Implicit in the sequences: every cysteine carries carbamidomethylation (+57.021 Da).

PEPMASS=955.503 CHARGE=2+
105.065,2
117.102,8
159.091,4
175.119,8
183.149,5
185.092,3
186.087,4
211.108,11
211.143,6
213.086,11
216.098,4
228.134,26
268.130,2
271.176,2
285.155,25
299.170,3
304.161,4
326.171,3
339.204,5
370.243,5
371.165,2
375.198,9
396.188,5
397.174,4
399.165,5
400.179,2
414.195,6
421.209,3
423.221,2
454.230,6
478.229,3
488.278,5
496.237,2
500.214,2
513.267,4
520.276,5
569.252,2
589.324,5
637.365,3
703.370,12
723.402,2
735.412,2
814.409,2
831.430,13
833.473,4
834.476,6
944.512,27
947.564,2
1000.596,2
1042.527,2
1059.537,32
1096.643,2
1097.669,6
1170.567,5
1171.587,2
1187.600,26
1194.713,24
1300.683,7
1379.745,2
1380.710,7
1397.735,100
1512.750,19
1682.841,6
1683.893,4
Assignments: 175.119: y1 +R; 304.161: y2 +E; 375.198: y3 +A; 488.278: y4 +L; 589.324: y5 +T; 703.370: y6 +N; 831.430: y7 +Q; 944.512: y8 +L; 1059.537: y9 +D; 1187.600: y10 +Q; 1300.683: y11 +L; 1397.735: y12 +P; 1512.750: y13 +D; 228.134: b2 +VQ; 285.155: b3 +G; 513.267: b5 +LD; 723.402: b7 +PL; 814.409: y7-NH3; 1170.567: y10-NH3; 1380.710: y12-NH3; 211.108: b2-NH3; 268.130: b3-NH3; 496.237: b5-NH3; 183.149: internal PL-CO; 185.092: internal DP-CO; 186.087: internal QG; 211.143: internal PL; 213.086: internal DP; 216.098: internal NT; 299.170: internal QGL; 326.171: internal LDP; 339.204: internal PLQ; 414.195: internal QGLD; 454.230: internal DPLQ
Possible sequences:
- VQGLDPLQDLQNTLAER [firm]
Mods: none
Theoretical neutral mass: 1908.9905 Da
Share of listed intensity explained: 76%
Neutral mass: 1908.991 Da
Residues the ladder does not order: V1-Q2

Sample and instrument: Cleavage enzyme: trypsin. Recorded on Orbitrap Fusion Lumos.